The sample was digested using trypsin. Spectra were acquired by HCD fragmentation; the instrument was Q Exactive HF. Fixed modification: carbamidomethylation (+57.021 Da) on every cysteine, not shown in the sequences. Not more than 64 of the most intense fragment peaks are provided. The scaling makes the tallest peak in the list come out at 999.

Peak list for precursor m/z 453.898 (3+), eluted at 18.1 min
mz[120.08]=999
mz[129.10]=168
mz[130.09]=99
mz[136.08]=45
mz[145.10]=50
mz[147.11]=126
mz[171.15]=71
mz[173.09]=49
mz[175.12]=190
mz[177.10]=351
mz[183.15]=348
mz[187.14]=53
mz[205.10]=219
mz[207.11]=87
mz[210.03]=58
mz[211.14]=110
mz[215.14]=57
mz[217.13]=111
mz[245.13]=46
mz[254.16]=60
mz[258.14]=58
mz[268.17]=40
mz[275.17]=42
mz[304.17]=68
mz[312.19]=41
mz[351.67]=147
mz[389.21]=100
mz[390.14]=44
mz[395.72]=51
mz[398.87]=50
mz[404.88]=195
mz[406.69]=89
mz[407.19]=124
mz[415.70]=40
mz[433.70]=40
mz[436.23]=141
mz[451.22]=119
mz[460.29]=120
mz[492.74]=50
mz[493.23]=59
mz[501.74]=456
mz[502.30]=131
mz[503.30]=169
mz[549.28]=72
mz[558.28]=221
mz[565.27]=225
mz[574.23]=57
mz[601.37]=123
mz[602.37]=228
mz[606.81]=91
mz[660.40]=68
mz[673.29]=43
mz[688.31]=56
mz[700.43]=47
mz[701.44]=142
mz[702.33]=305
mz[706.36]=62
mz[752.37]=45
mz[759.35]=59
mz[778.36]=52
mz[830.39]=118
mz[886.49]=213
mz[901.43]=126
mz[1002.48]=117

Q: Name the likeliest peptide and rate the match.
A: FPLTAQHENFR, probability 99%

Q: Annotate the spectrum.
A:
| m/z | ion |
|---|---|
| 120.08 | imm F |
| 501.74 | y8++ |
| 183.15 | PL-CO internal |
| 702.33 | y5 |
| 565.27 | y4 |
| 558.28 | y9++ |
| 404.88 | y10+++ |
| 175.12 | y1 |
| 351.67 | y5++ |
| 436.23 | y3 |
| 901.43 | y7 |
| 407.19 | y6-NH3++ |
| 451.22 | y7++ |
| 830.39 | y6 |
| 1002.48 | y8 |
| 217.13 | a2 |
| 211.14 | PL internal |
| 606.81 | y10++ |
| 406.69 | y6-H2O++ |
| 549.28 | y9-H2O++ |
| 493.23 | y8-NH3++ |
| 215.14 | LT internal |
| 187.14 | LT-CO internal |
| 145.10 | TA-CO internal |
| 492.74 | y8-H2O++ |
| 173.09 | TA internal |
| 245.13 | b2 |
| 312.19 | PLT internal |
| 415.70 | y6++ |